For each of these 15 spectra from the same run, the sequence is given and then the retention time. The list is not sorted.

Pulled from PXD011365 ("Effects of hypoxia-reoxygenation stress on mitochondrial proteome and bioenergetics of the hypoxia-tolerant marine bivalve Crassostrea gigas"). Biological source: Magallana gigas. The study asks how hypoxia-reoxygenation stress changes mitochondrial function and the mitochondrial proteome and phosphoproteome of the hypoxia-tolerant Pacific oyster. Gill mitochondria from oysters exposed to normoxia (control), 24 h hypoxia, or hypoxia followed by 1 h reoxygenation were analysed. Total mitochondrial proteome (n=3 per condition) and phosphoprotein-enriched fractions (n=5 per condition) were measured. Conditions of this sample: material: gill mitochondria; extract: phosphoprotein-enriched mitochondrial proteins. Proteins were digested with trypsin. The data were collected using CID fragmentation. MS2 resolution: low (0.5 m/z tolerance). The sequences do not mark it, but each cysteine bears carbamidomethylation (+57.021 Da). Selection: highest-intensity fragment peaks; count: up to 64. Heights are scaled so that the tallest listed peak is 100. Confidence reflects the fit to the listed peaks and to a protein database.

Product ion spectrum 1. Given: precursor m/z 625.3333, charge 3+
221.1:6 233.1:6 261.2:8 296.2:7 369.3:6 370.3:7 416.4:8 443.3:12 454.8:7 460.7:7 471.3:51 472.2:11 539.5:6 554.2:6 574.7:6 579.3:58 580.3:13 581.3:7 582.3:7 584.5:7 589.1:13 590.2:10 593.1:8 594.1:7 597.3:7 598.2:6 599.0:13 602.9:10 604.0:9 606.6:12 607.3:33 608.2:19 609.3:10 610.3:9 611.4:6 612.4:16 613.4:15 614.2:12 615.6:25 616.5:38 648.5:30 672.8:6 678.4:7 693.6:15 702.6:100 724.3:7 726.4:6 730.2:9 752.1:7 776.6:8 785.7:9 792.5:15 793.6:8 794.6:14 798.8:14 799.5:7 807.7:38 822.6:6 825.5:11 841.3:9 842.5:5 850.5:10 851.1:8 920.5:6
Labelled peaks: a2 (233.1), b2 (261.2), y3 (416.4), a4 (443.3), b4 (471.3), b4 13C (472.2), y9²⁺ (574.7), y4 (579.3), y4 13C (580.3), b11²⁺ (599.0), b6-H2O (607.3), y10-H2O²⁺ (616.5), b12²⁺ (648.5), y5 (678.4), y12²⁺ (702.6), b7 (726.4), b13²⁺ (730.2), y6 (792.5), y6 13C (793.6), y14²⁺ (807.7), b8 (841.3), b8 13C (842.5), b15²⁺ (850.5), y7 (920.5)
Peptide matches:
1. M[+15.9949]LPIPGTDLQNVYQLR	very high
RT: 136.7 min

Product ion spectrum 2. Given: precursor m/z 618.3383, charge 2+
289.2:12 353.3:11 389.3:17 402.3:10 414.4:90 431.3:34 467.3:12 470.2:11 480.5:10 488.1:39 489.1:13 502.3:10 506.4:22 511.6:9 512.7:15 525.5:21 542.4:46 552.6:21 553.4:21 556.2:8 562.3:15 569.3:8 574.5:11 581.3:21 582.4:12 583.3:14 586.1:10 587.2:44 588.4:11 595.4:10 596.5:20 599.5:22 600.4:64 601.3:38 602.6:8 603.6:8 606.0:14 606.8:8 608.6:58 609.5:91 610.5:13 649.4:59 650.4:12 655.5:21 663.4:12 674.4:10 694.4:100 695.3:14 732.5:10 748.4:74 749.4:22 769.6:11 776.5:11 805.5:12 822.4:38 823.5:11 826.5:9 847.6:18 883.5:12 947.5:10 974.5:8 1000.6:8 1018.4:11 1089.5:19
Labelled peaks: b3 (353.3), y4 (414.4), b5 (467.3), y10²⁺ (506.4), y5 (542.4), b6 (581.3), parent-H2O²⁺ (609.5), y6 (655.5), b7 (694.4), b7 13C (695.3), y7 (769.6), b8-NH3 (805.5), b8 (822.4), b8 13C (823.5), y8 (826.5), y9 (883.5), b10-H2O (1000.6), b11 (1089.5)
Peptide matches:
1. [-17.0265]-QLQGGNIQPVAK	very high
RT: 65.5 min

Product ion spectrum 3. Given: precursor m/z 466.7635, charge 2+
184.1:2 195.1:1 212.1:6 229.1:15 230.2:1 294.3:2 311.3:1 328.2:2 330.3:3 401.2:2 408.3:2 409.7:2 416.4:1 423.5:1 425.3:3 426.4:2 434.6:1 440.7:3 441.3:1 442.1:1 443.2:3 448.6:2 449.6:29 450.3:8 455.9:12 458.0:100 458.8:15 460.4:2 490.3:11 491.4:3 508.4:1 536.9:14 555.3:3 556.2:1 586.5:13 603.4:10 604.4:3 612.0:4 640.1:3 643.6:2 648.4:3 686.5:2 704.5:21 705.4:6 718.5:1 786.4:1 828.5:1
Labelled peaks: b2-NH3 (212.1), b2 (229.1), b3 (330.3), b4-H2O (425.3), b4 (443.2), parent-H2O²⁺ (458.0), y4 (490.3), y4 13C (491.4), y5-NH3 (586.5), y5 (603.4), y5 13C (604.4), y6 (704.5), y6 13C (705.4)
Peptide matches:
1. NNTLPVFK	very high
RT: 61.0 min

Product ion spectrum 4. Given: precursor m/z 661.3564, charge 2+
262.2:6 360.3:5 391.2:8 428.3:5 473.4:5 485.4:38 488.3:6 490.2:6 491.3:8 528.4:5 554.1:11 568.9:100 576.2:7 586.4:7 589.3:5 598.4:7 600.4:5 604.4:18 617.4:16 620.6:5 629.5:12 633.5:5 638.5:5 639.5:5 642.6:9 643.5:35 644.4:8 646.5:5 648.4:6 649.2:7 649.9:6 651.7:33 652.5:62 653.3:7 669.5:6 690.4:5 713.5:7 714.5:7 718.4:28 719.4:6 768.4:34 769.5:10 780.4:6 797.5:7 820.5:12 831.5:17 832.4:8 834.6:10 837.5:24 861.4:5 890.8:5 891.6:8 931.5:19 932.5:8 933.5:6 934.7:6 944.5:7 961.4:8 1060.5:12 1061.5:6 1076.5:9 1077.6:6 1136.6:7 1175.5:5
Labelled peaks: y4 (488.3), b4 (491.3), b5-H2O (586.4), y5-NH3 (600.4), b5 (604.4), y5 (617.4), parent-H2O²⁺ (652.5), y6 (718.4), y6 13C (719.4), y7 (831.5), y7 13C (832.4), b7 (834.6), y8 (944.5), b10 (1175.5)
Peptide matches:
1. FTELLTEVQNK	very high
RT: 85.2 min

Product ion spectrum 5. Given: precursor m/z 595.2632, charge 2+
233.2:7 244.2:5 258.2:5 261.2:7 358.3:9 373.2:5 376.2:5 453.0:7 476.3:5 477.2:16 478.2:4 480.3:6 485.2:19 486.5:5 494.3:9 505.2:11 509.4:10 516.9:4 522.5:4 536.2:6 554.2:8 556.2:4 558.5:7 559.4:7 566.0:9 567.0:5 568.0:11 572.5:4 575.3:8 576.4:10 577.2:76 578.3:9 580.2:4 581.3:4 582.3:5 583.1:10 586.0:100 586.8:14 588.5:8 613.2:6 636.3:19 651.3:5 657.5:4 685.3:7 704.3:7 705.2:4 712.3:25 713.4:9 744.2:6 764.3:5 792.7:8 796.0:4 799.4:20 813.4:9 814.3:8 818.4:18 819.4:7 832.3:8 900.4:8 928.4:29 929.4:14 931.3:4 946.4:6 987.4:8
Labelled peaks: y2 (244.2), y3 (358.3), b4-H2O (373.2), y8-H2O²⁺ (485.2), y8²⁺ (494.3), y4 (505.2), b5-H2O (536.2), b5 (554.2), parent-H2O²⁺ (586.0), y5 (636.3), b6 (685.3), y6 (799.4), b7 (832.3), y7 (900.4), b8-H2O (928.4), b8-H2O 13C (929.4), b8 (946.4), y8 (987.4)
Peptide matches:
1. DSSTYMFNPK	very high
RT: 70.1 min

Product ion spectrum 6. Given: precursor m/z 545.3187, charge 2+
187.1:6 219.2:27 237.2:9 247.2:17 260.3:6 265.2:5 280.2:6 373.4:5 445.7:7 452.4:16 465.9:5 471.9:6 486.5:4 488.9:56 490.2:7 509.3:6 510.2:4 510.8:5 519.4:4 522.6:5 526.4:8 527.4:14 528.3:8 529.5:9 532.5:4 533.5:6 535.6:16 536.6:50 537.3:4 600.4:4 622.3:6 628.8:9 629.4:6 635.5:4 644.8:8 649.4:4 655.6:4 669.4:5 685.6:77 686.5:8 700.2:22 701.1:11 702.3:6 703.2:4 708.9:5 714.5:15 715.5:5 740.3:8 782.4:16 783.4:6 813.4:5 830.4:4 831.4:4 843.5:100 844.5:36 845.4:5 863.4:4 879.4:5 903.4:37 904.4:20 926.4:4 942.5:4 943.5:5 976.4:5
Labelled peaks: a2 (219.2), b2 (247.2), y2 (260.3), y3 (373.4), y4 (486.5), b4 (490.2), parent-H2O²⁺ (536.6), y5 (600.4), b6-NH3 (700.2), b6-NH3 13C (701.1), y6 (714.5), y6 13C (715.5), b7-NH3 (813.4), b7 (830.4), y7 (843.5), y7 13C (844.5), b8-NH3 (926.4), y8 (942.5), b8 (943.5)
Peptide matches:
1. FVENNLILK	very high
RT: 75.1 min

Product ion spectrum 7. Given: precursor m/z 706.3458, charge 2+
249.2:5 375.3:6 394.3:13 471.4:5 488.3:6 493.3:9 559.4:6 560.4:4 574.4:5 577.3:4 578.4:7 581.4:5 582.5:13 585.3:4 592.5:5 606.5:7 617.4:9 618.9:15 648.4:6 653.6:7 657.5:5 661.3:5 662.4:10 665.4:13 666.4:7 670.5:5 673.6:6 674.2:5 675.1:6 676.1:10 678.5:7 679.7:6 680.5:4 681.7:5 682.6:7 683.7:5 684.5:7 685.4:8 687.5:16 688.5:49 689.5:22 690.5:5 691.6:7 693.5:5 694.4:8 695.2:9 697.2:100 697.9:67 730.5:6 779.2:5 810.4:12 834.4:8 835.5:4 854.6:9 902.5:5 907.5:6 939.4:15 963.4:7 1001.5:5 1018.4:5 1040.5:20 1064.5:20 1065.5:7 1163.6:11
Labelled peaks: b2 (249.2), y3 (394.3), y4 (493.3), b5 (578.4), y10²⁺ (582.5), y5 (606.5), parent-H2O²⁺ (697.2), y7 (834.4), y7 13C (835.5), b8-NH3 (902.5), y8 (963.4), b9-NH3 (1001.5), b9 (1018.4), y9 (1064.5), y9 13C (1065.5), y10 (1163.6)
Peptide matches:
1. TFVTENNLVCSK	very high
RT: 67.4 min

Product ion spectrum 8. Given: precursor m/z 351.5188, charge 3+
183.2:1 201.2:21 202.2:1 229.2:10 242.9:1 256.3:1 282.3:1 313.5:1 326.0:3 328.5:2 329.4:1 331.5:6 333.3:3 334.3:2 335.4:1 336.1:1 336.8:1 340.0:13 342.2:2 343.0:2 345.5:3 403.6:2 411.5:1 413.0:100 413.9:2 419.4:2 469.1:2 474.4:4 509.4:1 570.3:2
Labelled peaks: a2 (201.2), b2 (229.2), y5²⁺ (331.5), y6²⁺ (413.0)
Peptide matches:
1. DLYHLTYK	very high
RT: 71.4 min

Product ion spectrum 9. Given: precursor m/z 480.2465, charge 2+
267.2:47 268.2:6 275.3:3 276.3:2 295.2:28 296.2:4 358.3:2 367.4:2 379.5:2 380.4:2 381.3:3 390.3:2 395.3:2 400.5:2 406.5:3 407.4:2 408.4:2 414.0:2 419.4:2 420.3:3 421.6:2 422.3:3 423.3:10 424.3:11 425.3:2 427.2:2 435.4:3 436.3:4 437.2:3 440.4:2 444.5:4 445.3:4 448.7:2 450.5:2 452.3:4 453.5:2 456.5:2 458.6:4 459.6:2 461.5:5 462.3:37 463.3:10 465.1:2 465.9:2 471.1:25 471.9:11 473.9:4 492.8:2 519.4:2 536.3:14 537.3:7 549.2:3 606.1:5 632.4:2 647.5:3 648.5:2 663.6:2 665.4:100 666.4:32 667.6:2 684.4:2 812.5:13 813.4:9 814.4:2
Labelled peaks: a2 (267.2), b2 (295.2), y3 (423.3), b3 (424.3), b3 13C (425.3), parent-H2O²⁺ (471.1), y4 (536.3), b4 (537.3), y5 (665.4), y5 13C (666.4), b5 (684.4), y6 (812.5), b6 (813.4), b6 13C (814.4)
Peptide matches:
1. FFELFEK	very high
RT: 118.3 min

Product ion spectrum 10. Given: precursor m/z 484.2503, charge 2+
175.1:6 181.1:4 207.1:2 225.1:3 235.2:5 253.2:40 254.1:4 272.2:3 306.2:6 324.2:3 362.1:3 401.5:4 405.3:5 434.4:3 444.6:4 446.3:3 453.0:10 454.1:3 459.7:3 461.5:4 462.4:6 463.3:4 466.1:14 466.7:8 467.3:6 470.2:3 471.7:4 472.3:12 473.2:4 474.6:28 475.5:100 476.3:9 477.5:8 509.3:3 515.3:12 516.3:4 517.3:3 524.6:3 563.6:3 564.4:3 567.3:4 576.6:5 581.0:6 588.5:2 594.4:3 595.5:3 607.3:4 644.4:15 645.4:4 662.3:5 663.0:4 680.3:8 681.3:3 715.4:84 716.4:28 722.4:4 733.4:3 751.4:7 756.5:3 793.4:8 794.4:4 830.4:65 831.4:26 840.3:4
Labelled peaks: y1 (175.1), a2 (225.1), b2-H2O (235.2), b2 (253.2), b3-H2O (306.2), b3 (324.2), parent-H2O²⁺ (475.5), y4 (515.3), y4 13C (516.3), b5 (567.3), y5 (644.4), y5 13C (645.4), b6-H2O (662.3), b6 (680.3), b6 13C (681.3), y6 (715.4), y6 13C (716.4), b7 (793.4), b7 13C (794.4), y7 (830.4), y7 13C (831.4)
Peptide matches:
1. HDAENLLR	very high
RT: 32.9 min

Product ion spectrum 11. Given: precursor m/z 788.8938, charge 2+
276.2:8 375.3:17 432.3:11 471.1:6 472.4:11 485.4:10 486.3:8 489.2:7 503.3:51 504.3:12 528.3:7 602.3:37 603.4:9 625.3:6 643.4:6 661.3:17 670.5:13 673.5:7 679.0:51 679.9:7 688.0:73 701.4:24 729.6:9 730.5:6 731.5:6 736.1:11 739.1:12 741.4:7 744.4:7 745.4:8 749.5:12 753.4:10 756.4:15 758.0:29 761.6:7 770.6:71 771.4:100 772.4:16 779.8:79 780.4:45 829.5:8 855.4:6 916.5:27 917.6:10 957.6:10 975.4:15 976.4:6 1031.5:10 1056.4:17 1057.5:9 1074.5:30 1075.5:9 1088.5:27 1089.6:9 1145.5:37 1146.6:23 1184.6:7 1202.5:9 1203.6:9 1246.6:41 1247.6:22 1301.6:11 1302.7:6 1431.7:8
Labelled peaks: y2 (276.2), y3 (375.3), b4 (432.3), b5-H2O (471.1), y4-H2O (485.4), b5 (489.2), y4 (503.3), y4 13C (504.3), b6-H2O (528.3), y5 (602.3), y5 13C (603.4), b7-H2O (643.4), b7 (661.3), y13-H2O²⁺ (679.0), y13²⁺ (688.0), y6 (701.4), parent-H2O²⁺ (779.8), y7 (829.5), y8 (916.5), y8 13C (917.6), b10 (975.4), b10 13C (976.4), y9 (1031.5), b11-H2O (1056.4), b11 (1074.5), b11 13C (1075.5), y10 (1088.5), y10 13C (1089.6), y11 (1145.5), y11 13C (1146.6), b12-H2O (1184.6), b12 (1202.5), y12 (1246.6), y12 13C (1247.6), b13 (1301.6), b13 13C (1302.7)
Peptide matches:
1. TTQTGGDSQVVQVEK	very high
RT: 32.4 min

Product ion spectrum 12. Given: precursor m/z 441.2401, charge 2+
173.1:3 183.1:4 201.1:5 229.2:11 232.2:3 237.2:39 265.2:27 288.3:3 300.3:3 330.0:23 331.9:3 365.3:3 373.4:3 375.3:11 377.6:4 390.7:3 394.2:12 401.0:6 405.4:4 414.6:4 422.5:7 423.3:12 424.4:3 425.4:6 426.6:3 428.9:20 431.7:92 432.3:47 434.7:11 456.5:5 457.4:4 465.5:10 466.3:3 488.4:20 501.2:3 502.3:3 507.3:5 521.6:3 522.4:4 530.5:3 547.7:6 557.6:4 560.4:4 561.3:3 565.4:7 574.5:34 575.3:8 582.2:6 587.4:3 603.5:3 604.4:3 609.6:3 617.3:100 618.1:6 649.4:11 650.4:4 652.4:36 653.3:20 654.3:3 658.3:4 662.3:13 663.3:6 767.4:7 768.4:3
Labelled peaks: a2 (237.2), b2 (265.2), y2 (288.3), y3 (375.3), b3 (394.2), parent-H2O²⁺ (432.3), y4 (488.4), b4 (507.3), y5 (617.3)
Peptide matches:
1. TYEISLR	very high
RT: 61.7 min

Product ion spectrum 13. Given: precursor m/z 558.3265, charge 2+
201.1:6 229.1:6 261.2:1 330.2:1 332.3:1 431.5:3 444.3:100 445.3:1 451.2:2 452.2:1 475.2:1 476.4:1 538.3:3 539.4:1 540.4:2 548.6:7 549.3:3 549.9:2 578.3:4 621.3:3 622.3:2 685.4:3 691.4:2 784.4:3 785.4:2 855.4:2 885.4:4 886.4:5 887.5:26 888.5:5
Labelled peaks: a2 (201.1), b2 (229.1), y2 (261.2), y3 (332.3), y8²⁺ (444.3), b5 (538.3), b5 13C (539.4), parent-H2O²⁺ (549.3), y5 (578.3), b6 (685.4), y6 (691.4), b7 (784.4), b8 (855.4), y8 (887.5), y8 13C (888.5)
Peptide matches:
1. DIPVLFVANK	very high
RT: 112.0 min

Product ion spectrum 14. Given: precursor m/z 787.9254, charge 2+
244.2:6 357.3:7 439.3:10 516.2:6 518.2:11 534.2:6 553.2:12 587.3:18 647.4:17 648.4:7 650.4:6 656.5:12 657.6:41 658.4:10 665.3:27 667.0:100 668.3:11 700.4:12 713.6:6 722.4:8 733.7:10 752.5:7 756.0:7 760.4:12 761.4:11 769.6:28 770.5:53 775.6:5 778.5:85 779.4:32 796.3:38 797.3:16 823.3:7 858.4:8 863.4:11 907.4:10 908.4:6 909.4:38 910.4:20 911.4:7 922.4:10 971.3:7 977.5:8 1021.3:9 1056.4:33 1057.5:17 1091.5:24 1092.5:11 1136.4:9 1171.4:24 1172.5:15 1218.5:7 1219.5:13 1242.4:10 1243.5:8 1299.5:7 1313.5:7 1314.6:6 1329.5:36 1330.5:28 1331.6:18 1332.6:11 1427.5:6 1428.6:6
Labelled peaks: y2 (244.2), y3 (357.3), y5 (587.3), y11²⁺ (667.0), y6 (700.4), y12-H2O²⁺ (722.4), parent-H2O²⁺ (778.5), b7-NH3 (858.4), y7 (863.4), b8-NH3 (971.3), y8 (977.5), y9 (1091.5), y9 13C (1092.5), b10 (1218.5), y10 (1219.5), b11-H2O (1313.5)
Peptide matches:
1. LELQNNYLTELPK	very high
RT: 105.3 min

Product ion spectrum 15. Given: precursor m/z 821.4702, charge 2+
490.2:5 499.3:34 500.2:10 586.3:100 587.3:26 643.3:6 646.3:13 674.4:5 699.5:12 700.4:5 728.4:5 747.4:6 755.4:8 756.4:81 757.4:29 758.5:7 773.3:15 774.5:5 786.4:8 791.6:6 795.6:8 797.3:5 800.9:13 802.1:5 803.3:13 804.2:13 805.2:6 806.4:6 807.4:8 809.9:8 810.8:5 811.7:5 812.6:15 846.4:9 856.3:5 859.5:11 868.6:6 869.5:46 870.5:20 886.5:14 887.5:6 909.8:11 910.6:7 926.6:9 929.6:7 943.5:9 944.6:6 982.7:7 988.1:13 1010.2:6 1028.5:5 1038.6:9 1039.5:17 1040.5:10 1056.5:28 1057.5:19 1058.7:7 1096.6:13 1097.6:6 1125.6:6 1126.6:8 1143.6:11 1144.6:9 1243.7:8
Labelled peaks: y4 (499.3), y4 13C (500.2), y5 (586.3), y5 13C (587.3), b6-NH3 (643.3), y6 (699.5), y6 13C (700.4), b7-H2O (755.4), y7 (756.4), y7 13C (757.4), b7 (773.3), b7 13C (774.5), parent-H2O²⁺ (812.6), b8-H2O (868.6), y8 (869.5), y8 13C (870.5), b8 (886.5), b8 13C (887.5), b9 (943.5), b9 13C (944.6), y9 (982.7), b10-H2O (1038.6), b10-NH3 (1039.5), b10-NH3 13C (1040.5), b10 (1056.5), b10 13C (1057.5), y10 (1096.6), y10 13C (1097.6), b11-H2O (1125.6), b11-NH3 (1126.6), b11 (1143.6), b11 13C (1144.6), y11 (1243.7)
Peptide matches:
1. IDGLFNLLGISPLNR	very high
RT: 155.8 min